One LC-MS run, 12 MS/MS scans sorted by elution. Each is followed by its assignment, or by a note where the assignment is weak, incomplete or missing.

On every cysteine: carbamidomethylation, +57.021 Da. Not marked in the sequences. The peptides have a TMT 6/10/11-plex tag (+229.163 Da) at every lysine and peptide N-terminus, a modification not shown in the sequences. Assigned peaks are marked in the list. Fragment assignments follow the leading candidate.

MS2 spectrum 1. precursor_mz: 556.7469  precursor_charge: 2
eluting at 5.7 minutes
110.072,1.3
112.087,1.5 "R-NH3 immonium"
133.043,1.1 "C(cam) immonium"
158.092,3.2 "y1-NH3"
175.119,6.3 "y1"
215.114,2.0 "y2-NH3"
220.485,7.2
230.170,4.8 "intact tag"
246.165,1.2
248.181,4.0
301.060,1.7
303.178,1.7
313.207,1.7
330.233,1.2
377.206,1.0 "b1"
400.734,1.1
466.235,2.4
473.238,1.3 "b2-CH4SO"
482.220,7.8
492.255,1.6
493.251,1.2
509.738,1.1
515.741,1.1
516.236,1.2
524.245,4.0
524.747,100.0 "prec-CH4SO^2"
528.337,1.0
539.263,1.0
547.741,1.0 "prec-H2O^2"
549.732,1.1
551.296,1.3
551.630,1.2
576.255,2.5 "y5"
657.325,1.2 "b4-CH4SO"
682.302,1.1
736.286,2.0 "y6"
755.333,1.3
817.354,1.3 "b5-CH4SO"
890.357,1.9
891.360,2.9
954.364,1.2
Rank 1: M(ox)CPSCGR
Chance of being right: 0.65
Neutral mass: 1111.479 Da

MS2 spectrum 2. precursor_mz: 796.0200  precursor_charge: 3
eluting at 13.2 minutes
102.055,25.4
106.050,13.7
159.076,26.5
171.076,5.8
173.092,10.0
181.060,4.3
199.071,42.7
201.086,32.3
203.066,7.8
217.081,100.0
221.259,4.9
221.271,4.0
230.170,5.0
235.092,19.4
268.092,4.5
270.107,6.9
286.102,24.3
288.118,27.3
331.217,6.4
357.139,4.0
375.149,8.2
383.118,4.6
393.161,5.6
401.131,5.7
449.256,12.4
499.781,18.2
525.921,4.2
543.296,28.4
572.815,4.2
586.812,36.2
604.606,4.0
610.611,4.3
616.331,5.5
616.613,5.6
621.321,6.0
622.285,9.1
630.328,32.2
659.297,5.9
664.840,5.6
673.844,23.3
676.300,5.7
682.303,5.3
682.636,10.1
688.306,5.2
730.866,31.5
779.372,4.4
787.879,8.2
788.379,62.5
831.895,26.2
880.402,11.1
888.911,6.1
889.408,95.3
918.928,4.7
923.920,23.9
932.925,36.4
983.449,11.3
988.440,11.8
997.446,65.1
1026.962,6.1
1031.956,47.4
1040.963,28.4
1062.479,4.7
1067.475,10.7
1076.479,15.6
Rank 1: no reliable match
Neutral mass: 2385.038 Da

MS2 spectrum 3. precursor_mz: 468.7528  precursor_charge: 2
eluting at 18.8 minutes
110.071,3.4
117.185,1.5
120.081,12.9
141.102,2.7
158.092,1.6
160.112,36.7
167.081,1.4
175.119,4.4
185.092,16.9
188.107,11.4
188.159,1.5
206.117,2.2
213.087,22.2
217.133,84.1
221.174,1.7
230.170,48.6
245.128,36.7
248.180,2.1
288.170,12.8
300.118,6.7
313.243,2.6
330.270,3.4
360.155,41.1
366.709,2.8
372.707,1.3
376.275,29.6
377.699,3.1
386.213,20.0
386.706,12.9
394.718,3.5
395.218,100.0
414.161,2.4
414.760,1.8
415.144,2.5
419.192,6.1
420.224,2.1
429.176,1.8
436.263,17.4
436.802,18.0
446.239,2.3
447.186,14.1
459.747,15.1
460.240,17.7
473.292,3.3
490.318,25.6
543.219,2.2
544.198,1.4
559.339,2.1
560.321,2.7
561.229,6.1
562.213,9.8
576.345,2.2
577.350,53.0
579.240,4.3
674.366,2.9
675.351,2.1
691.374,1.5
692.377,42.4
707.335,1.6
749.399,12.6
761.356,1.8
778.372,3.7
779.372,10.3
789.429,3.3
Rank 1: unassigned
Neutral mass: 935.491 Da

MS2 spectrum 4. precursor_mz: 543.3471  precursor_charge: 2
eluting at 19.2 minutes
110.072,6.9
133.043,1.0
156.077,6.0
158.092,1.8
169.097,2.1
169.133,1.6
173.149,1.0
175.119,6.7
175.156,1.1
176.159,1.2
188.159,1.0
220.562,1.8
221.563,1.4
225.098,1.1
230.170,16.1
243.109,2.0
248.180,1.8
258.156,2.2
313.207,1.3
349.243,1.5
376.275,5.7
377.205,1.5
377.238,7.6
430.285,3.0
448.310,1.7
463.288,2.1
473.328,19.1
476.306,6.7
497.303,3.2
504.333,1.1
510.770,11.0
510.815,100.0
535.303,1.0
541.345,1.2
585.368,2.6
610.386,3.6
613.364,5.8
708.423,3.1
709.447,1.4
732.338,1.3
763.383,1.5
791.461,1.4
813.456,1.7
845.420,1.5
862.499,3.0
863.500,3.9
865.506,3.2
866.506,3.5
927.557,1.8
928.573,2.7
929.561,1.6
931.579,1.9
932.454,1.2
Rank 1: unassigned
Neutral mass: 1084.680 Da

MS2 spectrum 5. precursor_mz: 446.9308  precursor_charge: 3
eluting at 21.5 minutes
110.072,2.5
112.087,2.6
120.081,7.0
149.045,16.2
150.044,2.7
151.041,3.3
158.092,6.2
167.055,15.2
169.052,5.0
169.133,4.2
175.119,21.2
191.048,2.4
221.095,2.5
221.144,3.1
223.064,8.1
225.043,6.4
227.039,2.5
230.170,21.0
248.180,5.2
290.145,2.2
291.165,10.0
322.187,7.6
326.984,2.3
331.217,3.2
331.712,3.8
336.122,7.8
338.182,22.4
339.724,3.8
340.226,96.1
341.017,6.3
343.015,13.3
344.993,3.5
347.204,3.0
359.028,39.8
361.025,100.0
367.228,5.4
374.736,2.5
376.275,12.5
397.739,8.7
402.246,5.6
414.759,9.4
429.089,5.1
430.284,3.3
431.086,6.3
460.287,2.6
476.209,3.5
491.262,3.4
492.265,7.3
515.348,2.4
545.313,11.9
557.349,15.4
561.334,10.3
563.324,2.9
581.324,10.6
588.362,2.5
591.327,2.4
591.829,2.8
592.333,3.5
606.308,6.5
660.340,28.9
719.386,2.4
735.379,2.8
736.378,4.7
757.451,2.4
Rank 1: no peptide assigned
Neutral mass: 1337.771 Da

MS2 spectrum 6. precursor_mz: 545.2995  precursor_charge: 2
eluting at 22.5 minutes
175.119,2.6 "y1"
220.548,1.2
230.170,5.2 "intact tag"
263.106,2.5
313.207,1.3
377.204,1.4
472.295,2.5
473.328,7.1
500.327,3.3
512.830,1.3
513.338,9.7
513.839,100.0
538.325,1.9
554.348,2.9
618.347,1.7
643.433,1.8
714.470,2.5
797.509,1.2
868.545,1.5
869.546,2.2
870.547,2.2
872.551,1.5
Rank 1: WSESPVR
Chance of being right: 0.45
Neutral mass: 1088.584 Da

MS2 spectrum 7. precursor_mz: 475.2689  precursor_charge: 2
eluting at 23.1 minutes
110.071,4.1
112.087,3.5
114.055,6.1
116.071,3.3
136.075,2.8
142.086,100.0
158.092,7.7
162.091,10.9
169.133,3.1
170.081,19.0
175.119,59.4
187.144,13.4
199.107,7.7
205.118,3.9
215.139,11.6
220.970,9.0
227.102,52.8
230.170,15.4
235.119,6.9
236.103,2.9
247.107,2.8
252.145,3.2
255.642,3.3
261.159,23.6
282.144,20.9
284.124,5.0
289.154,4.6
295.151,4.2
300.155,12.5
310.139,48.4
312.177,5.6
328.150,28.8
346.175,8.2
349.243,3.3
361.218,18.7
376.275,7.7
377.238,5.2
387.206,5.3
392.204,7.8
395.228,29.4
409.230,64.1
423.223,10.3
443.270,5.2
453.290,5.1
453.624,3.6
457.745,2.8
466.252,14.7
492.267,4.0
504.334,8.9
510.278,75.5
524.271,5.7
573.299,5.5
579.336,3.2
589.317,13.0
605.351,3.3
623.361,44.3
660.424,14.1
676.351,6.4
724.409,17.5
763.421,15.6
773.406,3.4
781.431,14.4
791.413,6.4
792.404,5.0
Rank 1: not identified
Neutral mass: 948.523 Da

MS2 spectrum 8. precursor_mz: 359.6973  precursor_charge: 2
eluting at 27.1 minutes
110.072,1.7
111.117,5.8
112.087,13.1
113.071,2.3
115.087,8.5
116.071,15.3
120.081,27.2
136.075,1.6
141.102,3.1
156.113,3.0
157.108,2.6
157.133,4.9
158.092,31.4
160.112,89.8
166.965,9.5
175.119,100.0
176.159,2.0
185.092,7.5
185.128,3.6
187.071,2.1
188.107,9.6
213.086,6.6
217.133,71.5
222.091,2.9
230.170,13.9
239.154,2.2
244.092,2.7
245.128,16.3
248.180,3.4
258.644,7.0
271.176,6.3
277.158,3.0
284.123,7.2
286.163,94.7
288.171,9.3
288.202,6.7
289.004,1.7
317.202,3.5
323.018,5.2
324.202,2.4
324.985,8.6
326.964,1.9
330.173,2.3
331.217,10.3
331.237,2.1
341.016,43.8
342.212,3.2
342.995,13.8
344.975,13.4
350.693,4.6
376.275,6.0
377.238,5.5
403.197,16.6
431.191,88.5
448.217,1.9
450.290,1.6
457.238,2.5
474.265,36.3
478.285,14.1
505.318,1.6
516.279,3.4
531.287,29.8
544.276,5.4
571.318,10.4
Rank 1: no peptide assigned
Neutral mass: 717.380 Da

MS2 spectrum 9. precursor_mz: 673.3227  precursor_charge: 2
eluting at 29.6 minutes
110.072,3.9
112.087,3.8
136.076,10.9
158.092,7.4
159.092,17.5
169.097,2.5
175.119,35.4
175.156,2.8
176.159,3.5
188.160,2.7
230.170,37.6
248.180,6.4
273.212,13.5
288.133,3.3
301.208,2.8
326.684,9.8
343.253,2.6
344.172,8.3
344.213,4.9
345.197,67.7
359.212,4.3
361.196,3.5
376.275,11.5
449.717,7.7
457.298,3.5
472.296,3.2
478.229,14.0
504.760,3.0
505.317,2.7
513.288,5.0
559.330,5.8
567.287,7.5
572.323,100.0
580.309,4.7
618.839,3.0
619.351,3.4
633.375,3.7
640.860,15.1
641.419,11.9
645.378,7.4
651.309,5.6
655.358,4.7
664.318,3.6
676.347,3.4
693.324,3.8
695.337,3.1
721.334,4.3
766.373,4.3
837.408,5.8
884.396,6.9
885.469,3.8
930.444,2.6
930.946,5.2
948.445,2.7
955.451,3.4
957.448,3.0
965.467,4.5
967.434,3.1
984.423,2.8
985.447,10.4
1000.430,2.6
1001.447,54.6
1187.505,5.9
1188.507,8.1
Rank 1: not identified
Neutral mass: 1344.631 Da
Part of the spectrum fits: LHGDMDGVQAADEIYR [z=3] - y1 175.119, y4 580.309, y5 695.337, y6 766.373, y7 837.408, b7 955.451, y8 965.467

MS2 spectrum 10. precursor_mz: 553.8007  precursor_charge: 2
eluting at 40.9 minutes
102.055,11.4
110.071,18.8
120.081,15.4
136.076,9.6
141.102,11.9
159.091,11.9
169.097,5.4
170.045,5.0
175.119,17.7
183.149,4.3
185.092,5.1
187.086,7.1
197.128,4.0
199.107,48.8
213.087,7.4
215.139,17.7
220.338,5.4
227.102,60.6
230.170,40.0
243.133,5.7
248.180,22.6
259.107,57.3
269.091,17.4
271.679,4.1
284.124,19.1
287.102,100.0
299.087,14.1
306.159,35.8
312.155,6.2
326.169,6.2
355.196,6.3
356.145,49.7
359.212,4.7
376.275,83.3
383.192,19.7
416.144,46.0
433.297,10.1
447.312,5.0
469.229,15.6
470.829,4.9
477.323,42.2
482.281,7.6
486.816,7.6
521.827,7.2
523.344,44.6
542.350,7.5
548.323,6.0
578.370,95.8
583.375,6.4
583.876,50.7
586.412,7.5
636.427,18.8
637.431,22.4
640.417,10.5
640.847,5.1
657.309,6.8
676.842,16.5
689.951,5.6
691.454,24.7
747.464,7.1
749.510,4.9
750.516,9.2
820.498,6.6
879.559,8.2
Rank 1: none found
Neutral mass: 1105.587 Da

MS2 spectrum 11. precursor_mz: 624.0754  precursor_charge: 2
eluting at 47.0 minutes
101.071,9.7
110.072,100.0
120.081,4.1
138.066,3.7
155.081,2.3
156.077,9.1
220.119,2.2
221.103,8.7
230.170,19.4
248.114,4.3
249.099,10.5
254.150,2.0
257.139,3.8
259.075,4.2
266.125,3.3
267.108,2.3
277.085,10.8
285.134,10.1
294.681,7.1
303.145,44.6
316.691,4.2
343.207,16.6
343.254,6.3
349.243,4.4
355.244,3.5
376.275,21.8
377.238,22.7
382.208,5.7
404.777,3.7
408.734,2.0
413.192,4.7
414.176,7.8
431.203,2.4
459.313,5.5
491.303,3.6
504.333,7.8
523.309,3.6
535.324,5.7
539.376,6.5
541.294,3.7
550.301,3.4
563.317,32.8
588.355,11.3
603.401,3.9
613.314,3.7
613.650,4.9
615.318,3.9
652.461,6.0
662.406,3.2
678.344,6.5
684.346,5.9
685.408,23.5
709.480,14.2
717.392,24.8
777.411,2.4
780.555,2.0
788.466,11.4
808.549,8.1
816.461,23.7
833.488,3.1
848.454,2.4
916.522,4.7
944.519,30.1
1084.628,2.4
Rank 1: unassigned
Neutral mass: 1246.136 Da
Part of the spectrum fits: LPVIGVM(ox)EVPPDK [z=3] - y1 376.275, y2 491.303, b3 539.376, y3 588.355, b4 652.461, y4 685.408, b5 709.480, b6 808.549, b8 1084.628

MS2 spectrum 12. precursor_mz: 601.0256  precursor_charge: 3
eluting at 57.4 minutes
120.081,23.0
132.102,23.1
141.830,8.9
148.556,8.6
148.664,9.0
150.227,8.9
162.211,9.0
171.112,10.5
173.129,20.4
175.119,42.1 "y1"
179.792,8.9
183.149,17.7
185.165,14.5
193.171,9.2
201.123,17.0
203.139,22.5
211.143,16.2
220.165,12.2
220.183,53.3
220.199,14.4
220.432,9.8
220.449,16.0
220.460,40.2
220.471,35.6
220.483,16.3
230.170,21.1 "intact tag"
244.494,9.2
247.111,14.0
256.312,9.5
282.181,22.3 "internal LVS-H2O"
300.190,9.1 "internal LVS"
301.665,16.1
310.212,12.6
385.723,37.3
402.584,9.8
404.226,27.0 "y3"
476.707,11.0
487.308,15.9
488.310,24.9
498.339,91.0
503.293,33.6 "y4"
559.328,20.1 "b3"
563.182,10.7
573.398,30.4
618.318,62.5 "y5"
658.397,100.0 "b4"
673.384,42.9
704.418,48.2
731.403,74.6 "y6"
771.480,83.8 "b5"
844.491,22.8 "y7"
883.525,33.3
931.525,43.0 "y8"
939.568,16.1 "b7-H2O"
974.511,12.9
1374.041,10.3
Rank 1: LDTVLVSLLDVTQR
Chance of being right: 0.99
Error: -0.5 ppm
Bonds covered: 10 of 13
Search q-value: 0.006
Taxon: Oceanidesulfovibrio marinus
Neutral mass: 1800.055 Da

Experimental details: The specimen is from Oceanidesulfovibrio marinus. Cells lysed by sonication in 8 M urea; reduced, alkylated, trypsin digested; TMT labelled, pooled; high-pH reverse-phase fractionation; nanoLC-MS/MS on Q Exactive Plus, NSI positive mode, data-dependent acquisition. Sample details: run type: fraction series; strain: CS1; material: cells. The protease here was trypsin. Recorded with HCD fragmentation (instrument: Q Exactive Plus).